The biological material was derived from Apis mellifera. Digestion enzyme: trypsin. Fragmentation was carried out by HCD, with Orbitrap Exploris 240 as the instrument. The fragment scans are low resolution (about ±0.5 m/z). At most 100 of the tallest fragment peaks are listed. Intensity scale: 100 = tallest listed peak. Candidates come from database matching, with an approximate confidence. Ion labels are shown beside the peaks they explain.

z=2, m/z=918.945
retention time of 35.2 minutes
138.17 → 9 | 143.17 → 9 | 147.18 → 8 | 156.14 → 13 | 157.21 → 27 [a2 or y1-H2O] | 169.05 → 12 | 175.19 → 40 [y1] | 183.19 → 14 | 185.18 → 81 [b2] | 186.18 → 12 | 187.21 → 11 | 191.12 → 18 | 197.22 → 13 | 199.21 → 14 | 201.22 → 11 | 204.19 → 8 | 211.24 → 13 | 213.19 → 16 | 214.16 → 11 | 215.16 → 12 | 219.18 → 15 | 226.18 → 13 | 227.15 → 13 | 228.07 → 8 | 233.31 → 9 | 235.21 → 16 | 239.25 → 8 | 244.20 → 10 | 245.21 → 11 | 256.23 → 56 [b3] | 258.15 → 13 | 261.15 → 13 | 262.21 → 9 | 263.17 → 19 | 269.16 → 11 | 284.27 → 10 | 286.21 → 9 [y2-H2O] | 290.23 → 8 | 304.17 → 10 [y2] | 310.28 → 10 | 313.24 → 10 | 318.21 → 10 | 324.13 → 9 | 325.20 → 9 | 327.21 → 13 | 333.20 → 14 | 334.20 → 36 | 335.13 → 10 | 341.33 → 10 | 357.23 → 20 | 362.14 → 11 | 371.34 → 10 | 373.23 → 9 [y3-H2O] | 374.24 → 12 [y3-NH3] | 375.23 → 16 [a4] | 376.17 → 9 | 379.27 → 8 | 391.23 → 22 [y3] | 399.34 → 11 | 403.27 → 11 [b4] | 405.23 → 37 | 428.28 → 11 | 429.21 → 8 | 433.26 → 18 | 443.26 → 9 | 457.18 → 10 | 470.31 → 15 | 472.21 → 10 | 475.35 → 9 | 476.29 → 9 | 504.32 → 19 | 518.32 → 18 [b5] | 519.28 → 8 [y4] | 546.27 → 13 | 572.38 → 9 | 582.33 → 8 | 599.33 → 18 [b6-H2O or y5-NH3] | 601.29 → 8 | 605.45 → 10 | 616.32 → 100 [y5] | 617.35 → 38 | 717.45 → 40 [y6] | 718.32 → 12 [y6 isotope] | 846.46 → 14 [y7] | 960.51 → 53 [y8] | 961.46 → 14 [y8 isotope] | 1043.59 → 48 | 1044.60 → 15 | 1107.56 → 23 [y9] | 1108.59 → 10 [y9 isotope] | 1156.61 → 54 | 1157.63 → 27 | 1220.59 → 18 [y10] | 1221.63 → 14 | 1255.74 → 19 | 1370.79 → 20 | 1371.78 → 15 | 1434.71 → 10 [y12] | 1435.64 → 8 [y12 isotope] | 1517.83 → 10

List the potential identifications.
IAAFDVLM[+15.9949]NETPQSER, probability 0.99

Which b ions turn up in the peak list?
b2, b3, b4 and b5.

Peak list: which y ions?
y1, y2, y3, y4, y5, y6, y7, y8, y9, y10 and y12.

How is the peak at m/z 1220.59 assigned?
You are looking at y10 at m/z 1220.59, which corresponds to the last 10 residues (LMNETPQSER), charge 1+.

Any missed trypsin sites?
Zero.